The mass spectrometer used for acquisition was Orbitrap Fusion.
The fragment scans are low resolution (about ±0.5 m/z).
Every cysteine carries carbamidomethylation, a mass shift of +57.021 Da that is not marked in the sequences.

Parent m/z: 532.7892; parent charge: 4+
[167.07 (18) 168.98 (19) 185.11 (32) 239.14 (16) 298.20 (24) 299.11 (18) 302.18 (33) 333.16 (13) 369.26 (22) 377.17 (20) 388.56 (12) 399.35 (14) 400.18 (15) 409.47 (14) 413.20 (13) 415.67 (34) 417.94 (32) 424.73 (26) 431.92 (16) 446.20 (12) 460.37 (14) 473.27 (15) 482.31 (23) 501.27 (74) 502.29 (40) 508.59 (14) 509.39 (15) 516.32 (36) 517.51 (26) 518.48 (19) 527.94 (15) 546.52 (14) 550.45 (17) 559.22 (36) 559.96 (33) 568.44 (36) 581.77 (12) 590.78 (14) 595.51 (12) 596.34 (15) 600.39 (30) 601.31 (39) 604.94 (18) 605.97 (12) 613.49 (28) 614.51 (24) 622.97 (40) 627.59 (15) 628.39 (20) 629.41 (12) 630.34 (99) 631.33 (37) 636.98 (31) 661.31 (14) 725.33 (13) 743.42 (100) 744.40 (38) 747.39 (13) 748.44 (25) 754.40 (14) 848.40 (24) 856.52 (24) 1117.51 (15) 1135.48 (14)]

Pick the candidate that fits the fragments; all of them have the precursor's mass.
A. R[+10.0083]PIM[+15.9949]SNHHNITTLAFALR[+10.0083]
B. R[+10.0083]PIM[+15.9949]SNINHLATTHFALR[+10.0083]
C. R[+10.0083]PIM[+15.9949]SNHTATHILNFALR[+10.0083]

C. Count the b and y ions that match: 10 for A, 9 for B and 16 for C.

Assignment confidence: 99%
Explained peaks:
- y1 +R[+10.0083], 185.11
- y2 +L, 298.20
- y3 +A, 369.26
- y4 +F, 516.32
- y5 +N, 630.34
- y6 +L, 743.42
- y7 +I, 856.52
- b3 +R[+10.0083]PI, 377.17
- b6 +M[+15.9949]SN, 725.33
- b7^2+ +H, 431.92
- b8^2+ +T, 482.31
- b10 +AT, 1135.48
- b10^2+, 568.44
- b11^2+ +H, 636.98
- y1-H2O, 167.07
- b10-H2O, 1117.51
- b10-H2O^2+, 559.22
- y5 isotope, 631.33
- y6 isotope, 744.40